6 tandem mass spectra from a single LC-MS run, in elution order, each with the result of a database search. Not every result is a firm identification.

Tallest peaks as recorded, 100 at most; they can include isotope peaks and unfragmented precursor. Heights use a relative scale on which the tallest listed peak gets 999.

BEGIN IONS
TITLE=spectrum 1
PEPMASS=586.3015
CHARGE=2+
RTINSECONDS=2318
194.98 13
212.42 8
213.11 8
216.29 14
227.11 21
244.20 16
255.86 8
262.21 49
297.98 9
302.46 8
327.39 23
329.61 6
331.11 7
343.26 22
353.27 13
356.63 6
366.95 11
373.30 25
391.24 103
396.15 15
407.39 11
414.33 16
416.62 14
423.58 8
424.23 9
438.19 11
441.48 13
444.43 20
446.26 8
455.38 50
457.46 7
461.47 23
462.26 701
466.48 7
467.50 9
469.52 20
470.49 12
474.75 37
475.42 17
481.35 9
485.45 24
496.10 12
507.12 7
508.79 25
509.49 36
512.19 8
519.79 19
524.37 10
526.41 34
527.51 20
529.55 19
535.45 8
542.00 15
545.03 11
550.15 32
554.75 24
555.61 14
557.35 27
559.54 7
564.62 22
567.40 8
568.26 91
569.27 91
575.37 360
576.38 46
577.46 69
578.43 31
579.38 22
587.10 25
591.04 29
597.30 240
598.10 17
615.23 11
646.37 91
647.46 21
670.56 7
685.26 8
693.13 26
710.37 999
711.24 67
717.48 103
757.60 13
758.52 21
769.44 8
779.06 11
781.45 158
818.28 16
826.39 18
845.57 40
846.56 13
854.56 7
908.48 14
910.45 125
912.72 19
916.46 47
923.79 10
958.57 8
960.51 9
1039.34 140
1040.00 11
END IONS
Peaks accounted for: y2 +Q(+0.98)N (262.21); y3 +E (391.24); y4 +A (462.26); y5 +I (575.37); y6 +A (646.37); y7 +A (717.48); y8 +Q (845.57); y9 +A (916.46); b4 (327.39); b5 +Q (455.38); b6 +A (526.41); b7 +A (597.30); b8 +I (710.37); b9 +A (781.45); b10 +E (910.45); b11 +Q(+0.98) (1039.34); y3-H2O (373.30); y5-H2O (557.35); b6-NH3 (509.49); a7 (569.27); parent-H2O++ (577.46); y5 isotope (576.38); b7 isotope (598.10); y6 isotope (647.46); b8 isotope (711.24); y8 isotope (846.56)
Likeliest peptide: LAAAQAAIAEQ(+0.98)N
Chance of being right: 0.55
Other contenders: LAAAQAAIAEQN(+0.98) (0.45)
The fragments leave the site open.

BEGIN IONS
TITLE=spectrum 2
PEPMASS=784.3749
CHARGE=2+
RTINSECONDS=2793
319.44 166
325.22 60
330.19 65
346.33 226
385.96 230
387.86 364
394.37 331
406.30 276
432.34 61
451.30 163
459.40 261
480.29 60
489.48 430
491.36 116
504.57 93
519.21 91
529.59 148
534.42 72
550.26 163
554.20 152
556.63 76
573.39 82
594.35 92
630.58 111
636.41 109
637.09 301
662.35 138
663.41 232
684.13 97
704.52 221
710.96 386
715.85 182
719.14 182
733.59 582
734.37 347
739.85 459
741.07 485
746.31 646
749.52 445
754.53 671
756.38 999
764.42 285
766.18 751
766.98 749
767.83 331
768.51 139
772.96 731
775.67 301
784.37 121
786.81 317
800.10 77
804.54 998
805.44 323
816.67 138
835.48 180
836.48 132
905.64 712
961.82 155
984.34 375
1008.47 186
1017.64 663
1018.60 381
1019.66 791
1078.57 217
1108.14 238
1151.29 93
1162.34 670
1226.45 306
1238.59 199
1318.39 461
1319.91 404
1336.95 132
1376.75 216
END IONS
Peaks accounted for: y3 +SGR (319.44); y4 +S (406.30); y5 +Q (534.42); y6 +Q (662.35); y7 +A (733.59); y8 +A (804.54); y9 +T (905.64); y10 +I (1018.60); y12 +GY (1238.59); b3 +N(+0.98)DV (330.19); b5 +GY (550.26); b6 +I (663.41); b7 +T (764.42); b8 +A (835.48); b13 (1336.95); b14-NH3 (1376.75); parent-H2O++ (775.67); y8 isotope (805.44)
Likeliest peptide: N(+0.98)DVGYITAAQQSSGR
Chance of being right: 0.95
Other contenders: none found

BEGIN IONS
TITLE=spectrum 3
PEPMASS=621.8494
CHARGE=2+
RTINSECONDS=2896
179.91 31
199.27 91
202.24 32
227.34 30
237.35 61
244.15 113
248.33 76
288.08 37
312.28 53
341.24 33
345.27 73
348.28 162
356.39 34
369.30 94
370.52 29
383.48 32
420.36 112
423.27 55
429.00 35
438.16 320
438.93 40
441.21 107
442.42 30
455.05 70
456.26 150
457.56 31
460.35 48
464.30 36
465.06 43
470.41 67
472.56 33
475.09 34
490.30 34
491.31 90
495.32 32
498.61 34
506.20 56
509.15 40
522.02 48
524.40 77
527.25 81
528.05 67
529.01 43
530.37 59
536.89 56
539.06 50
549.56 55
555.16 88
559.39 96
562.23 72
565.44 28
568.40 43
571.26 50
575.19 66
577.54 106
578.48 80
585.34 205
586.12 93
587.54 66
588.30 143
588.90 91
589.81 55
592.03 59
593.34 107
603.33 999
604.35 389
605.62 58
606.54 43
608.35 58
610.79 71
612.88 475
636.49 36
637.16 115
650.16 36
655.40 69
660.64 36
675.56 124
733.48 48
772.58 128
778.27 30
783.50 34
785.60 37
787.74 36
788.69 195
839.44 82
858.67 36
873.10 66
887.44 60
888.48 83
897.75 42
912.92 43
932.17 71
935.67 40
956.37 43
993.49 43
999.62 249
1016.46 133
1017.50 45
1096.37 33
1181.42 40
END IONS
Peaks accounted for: y2 +PK (244.15); y3 +T (345.27); y4 +N(+0.98) (460.35); y6 +GA (588.30); y7 +S (675.56); y8 +I (788.69); y9 +V (887.44); y10 +E (1016.46); b3 +LIE (356.39); b5 +VI (568.40); b6 +S (655.40); b8 +GA (783.50); b10 +N(+0.98)T (999.62); y6-NH3 (571.26); a2 (199.27); parent-H2O++ (612.88); y10 isotope (1017.50)
Likeliest peptide: LIEVISGAN(+0.98)TPK
Chance of being right: 0.98
Other contenders: none found

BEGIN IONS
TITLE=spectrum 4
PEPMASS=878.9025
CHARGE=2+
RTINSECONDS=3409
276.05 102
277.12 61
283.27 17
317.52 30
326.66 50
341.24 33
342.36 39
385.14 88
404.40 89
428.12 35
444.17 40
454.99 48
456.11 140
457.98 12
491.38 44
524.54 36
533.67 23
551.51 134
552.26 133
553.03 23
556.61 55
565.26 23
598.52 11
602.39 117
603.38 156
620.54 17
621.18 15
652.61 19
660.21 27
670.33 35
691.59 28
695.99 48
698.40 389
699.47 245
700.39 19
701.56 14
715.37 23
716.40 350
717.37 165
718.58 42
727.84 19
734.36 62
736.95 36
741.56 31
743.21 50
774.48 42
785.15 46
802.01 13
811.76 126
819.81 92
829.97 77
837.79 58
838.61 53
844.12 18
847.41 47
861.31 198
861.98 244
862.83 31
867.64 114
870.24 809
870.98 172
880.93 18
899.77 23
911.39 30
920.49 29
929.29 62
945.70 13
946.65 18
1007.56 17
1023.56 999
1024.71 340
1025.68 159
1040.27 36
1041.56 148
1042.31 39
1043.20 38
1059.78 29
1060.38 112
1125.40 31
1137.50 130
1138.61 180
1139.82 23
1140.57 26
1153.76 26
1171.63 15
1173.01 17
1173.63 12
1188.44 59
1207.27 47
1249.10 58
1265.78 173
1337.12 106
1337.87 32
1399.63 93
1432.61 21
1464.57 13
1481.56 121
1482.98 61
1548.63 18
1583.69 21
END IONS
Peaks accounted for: y2 +TR (276.05); y3 +Q (404.40); y4 +F (551.51); y5 +F (698.40); y6 +I (811.76); y8 +PD (1023.56); y9 +N (1137.50); y10 +Q (1265.78); b7 (734.36); b13 (1481.56); b6-H2O (602.39); b6-NH3 (603.38); b7-H2O (716.40); b9-NH3 (929.29); b10-H2O (1041.56); b11-H2O (1188.44); parent-H2O++ (870.24); y8 isotope (1024.71)
Likeliest peptide: Q(+0.98)M(+15.99)GSAQNPDIFFQTR
Chance of being right: 0.95
Other contenders: none found

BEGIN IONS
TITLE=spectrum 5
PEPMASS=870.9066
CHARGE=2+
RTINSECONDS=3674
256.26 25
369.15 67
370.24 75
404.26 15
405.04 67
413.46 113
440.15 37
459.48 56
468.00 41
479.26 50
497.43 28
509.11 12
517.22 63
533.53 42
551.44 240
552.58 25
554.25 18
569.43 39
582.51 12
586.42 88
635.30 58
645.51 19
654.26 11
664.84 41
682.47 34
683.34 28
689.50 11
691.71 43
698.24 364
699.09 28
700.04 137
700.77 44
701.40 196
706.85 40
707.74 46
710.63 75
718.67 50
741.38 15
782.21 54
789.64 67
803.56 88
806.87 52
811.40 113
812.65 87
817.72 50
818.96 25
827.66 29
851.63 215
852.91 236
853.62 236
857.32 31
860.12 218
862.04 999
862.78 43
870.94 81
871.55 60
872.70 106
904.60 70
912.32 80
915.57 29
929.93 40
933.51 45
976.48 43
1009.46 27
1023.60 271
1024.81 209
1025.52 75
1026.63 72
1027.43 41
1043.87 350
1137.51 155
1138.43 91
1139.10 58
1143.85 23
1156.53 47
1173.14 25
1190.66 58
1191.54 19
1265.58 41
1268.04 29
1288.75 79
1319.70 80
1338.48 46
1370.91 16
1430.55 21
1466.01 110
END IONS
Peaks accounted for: y3 +QTR (404.26); y4 +F (551.44); y5 +F (698.24); y6 +I (811.40); y8 +PD (1023.60); y9 +N (1137.51); y9++ (569.43); y10 +Q (1265.58); b4 (405.04); b11 (1190.66); b6-H2O (586.42); b7-NH3 (701.40); b9-H2O (912.32); b10-H2O (1025.52); b12-H2O or y11-NH3 (1319.70); parent-H2O++ (862.04); y4 isotope (552.58); y5 isotope (699.09); y9 isotope (1138.43); b11 isotope (1191.54)
Likeliest peptide: Q(+0.98)MGSAQNPDIFFQTR
Chance of being right: 0.60
Other contenders: something else (0.40)

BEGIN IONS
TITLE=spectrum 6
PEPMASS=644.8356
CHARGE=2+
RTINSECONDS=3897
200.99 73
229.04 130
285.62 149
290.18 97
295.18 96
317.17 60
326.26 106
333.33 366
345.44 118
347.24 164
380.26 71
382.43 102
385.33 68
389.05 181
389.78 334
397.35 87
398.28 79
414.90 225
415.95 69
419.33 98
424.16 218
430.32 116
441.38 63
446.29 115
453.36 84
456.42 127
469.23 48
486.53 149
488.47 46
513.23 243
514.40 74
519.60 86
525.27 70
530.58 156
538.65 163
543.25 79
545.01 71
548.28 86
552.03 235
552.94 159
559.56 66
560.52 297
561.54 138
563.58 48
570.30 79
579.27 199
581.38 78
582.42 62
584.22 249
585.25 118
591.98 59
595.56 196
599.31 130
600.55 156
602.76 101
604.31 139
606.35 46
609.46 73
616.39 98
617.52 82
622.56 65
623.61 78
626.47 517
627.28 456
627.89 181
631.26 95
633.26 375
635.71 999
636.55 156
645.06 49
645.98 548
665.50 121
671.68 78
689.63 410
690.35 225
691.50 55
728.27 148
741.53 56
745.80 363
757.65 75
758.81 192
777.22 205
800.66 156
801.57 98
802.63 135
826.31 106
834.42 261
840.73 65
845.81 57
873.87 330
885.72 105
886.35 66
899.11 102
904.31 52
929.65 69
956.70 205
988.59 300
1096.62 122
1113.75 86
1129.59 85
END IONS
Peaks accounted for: y4 (446.29); y5 +N (560.52); y6 +E (689.63); y6++ (345.44); y7 +L (802.63); y8 +A (873.87); y9 +D (988.59); y10++ +A (530.58); b5 (486.53); b6 +L (599.31); b11 (1113.75); b4-H2O (397.35); b6-H2O (581.38); b11-NH3 (1096.62); parent-H2O++ (635.71); y5 isotope (561.54)
Likeliest peptide: DLADALENGTIR isolated at M+1
Chance of being right: 0.99
Other contenders: none found

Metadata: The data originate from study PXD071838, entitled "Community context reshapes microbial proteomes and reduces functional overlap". Peptides were produced with trypsin as the protease. For these spectra the fragmentation method was CID. Expect fragment mass errors of up to 0.5 m/z.